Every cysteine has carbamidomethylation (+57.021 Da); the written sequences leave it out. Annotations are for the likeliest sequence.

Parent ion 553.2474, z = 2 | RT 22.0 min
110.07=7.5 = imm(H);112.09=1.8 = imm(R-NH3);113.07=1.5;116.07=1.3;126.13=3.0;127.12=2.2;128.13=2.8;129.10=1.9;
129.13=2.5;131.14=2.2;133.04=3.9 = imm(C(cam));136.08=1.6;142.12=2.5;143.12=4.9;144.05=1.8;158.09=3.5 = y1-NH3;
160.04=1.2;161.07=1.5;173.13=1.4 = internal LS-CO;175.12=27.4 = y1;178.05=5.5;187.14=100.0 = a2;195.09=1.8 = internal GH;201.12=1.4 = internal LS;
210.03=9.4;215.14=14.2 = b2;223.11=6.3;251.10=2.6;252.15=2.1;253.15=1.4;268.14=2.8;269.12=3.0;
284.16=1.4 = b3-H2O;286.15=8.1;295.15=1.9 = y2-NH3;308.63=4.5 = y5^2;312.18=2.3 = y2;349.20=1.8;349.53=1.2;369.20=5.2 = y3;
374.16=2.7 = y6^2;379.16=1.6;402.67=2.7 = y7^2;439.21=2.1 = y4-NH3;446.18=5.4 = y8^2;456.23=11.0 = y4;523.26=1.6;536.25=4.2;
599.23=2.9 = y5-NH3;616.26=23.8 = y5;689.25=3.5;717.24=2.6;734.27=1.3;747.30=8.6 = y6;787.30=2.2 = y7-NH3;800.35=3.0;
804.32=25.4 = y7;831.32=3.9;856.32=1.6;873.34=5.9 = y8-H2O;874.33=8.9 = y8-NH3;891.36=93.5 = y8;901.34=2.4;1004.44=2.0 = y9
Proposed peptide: TLSGMCSGHR (0.99)
PTMs: only the fixed ones | Formula: C42H72N16O15S2 | Monoisotopic mass: 1104.4804 Da | Bonds covered: 9 of 9

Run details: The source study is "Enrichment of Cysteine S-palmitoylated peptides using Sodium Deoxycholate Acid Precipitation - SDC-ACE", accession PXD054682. Species in the dataset: Acyrthosiphon pisum and Mus musculus. Sample conditions: material: tissue membrane protein fraction (pooled TMT mix of six tissues); tmt channels: kidney, heart, brain, liver, brown adipose tissue, white adipose tissue (2 replicates each), tissue mixture; extract: SDC-ACE enriched de-palmitoylated peptides; method: TMTpro labelling, high pH RP fractionation, Orbitrap Exploris 480, HCD; fraction: high pH fraction 02. The peptides come from proteins digested with trypsin. Method used for fragmentation: HCD.